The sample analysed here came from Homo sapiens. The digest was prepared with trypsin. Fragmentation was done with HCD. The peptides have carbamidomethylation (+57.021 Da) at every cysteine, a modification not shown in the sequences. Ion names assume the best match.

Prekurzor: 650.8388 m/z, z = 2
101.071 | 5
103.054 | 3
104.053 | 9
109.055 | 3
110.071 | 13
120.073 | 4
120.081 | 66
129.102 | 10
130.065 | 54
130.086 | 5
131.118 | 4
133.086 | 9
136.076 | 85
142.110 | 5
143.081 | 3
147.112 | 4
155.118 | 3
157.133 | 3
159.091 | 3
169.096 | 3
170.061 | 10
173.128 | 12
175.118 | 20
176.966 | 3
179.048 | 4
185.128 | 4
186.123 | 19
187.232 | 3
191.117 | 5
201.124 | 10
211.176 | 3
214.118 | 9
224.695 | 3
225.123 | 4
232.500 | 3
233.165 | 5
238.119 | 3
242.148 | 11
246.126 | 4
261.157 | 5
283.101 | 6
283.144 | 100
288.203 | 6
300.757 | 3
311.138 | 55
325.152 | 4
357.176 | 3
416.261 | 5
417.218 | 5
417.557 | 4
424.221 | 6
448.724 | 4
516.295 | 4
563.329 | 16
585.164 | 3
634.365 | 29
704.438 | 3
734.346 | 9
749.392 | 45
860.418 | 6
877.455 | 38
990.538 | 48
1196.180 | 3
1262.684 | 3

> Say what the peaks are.
175.118 (y1), 288.203 (y2), 416.261 (y3), 563.329 (y4), 634.365 (y5), 749.392 (y6), 877.455 (y7), 990.538 (y8), 311.138 (b2), 424.221 (b3), 860.418 (y7-NH3), 283.144 (a2), 233.165 (FL-CO internal), 242.148 (LQ internal), 261.157 (FL internal), 357.176 (LQD internal), 101.071 (Q immonium), 120.081 (F immonium), 136.076 (Y immonium)

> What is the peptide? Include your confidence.
YFLQDAFQLR (prob. 0.99)

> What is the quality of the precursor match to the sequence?
That is an error of +1.4 ppm, since the calculated m/z is 650.8379.

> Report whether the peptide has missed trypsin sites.
It has none.

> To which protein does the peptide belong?
Toll-like receptor 7 (TLR7, Q9NYK1), residues 741 to 750.